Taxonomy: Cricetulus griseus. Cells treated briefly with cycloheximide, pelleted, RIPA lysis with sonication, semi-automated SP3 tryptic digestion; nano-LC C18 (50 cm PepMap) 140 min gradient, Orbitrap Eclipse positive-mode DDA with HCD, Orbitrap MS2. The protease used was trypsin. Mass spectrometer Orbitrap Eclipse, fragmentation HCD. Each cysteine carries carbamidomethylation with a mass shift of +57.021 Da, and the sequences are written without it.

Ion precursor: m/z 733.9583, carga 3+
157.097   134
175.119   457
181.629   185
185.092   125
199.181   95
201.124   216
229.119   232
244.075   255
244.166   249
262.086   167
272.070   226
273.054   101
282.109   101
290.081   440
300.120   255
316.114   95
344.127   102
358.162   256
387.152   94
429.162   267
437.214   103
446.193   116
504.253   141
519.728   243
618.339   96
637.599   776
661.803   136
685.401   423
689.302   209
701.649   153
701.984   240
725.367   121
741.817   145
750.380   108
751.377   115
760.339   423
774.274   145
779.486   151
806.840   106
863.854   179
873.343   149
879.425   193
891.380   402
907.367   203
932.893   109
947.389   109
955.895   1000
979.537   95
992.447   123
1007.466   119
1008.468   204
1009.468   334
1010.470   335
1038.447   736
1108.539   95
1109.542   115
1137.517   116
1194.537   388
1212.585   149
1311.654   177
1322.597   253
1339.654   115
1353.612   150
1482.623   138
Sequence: ECPSDECGAGVFMAS(fo)HFDR
ID confidence: very likely
Formula: C90H130N26O33S3
Intensity explained: 56%
Residues whose order the peaks leave open: E1-C2, D5-E6, G8-A9, S15-H16, F17-D18
Ion assignments:
157.10  GV internal
175.12  y1
185.09  PS internal
262.09  a2
272.07  b2-H2O
282.11  PSD-H2O internal
290.08  b2
300.12  PSD internal
429.16  PSDE internal
437.21  y3
446.19  y7(2+)
519.73  y8(2+)
637.60  y17(3+)
661.80  y12(2+)
689.30  y5
741.82  y13(2+)
760.34  y6
863.85  y15(2+)
891.38  y7
907.37  y16(2+)
947.39  y17-NH3(2+)
955.90  y17(2+)
1038.45  y8
1137.52  y9
1194.54  y10
1322.60  y12
1482.62  y13